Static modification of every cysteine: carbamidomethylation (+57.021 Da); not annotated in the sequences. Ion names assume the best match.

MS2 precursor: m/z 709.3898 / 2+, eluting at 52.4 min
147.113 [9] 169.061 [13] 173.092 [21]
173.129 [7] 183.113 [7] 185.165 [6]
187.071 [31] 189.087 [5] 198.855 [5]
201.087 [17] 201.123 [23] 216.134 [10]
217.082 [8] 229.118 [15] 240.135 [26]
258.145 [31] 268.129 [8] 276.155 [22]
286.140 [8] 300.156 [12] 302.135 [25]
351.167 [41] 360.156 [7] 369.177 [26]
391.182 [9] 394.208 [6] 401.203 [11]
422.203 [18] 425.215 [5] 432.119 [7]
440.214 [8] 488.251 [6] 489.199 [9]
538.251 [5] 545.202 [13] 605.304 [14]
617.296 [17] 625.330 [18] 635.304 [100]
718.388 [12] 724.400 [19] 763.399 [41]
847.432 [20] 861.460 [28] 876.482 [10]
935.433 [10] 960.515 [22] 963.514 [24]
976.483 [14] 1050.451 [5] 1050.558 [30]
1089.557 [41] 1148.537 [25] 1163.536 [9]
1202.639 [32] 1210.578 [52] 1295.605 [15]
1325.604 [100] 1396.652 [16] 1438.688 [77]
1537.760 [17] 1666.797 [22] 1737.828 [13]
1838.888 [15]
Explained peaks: y5 = 605.30, y6 +I = 718.39, y7 +E = 847.43, y8 +I = 960.52, y9 +E = 1089.56, y10 +I = 1202.64, b2 +SK = 216.13
Plausible peptides:
- SKIEIEIPEGFR - 90%
Modified residues: none | Precursor mass error: +2.7 ppm | Intensity explained: 12% | Backbone bonds with an ion: 6 of 11 | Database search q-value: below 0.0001
Looks chimeric with: EGVTAEVIDCSSIKPFDEK, charge 3, m/z 708.68; its peaks: y1 = 147.11, b2 = 187.07, y2 = 276.16, b3 = 286.14, y3 = 391.18, y4 = 538.25, y5 = 635.30, y6 = 763.40, y7 = 876.48, y8 = 963.51, y10 = 1210.58, y11 = 1325.60, y12 = 1438.69, y13 = 1537.76, y14 = 1666.80, y15 = 1737.83, y16 = 1838.89

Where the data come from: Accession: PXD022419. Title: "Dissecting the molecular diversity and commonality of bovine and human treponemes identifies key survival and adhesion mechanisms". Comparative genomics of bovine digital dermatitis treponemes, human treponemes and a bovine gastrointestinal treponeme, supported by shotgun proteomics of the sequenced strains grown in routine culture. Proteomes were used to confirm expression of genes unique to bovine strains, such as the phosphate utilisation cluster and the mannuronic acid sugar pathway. The sample: organism: Treponema phagedenis; material: cell pellet. Enzymatic digestion was performed using trypsin. Spectrometer: Q Exactive.